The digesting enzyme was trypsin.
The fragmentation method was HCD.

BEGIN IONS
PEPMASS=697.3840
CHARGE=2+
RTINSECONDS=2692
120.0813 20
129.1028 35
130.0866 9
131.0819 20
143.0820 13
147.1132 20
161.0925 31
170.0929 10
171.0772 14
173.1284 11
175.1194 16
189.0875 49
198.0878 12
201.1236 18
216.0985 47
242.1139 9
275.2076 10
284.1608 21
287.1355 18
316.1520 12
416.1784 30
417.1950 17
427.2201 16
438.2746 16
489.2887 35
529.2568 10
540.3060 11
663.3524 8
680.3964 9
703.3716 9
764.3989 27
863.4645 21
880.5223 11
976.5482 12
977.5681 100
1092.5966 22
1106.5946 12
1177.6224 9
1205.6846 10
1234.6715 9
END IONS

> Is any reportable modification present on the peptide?
The answer is no.

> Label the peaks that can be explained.
y1+ +K 147.1132, y2+ +K 275.2076, y3+ +Y 438.2746, y5+ +EI 680.3964, y7+ +SL 880.5223, y8+ +P 977.5681, y8++ 489.2887, y9+ +D 1092.5966, y10+ +L 1205.6846, b2+ +TS 189.0875, b4+ +LD 417.1950, y1-H2O+ 129.1028, y1-NH3+ 130.0866, b2-H2O+ 171.0772, b3-H2O+ 284.1608, a2+ 161.0925, internal SL-CO 173.1284, internal SL 201.1236, internal SLD 316.1520, internal PSLE 427.2201, internal PSLEI 540.3060, internal PSLEIY 703.3716

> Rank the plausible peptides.
TSLDPSLEIYKK (99%)

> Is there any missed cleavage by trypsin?
The chain stayed uncut after K11, which makes 1.

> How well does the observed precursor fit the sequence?
That is an error of +2.4 ppm, since the calculated m/z is 697.3823.

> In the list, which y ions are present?
y1, y2, y3, y5, y7, y8, y9 and y10.

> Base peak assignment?
mz=977.5681; ion=y8+; description=the last 8 residues (PSLEIYKK), charge 1+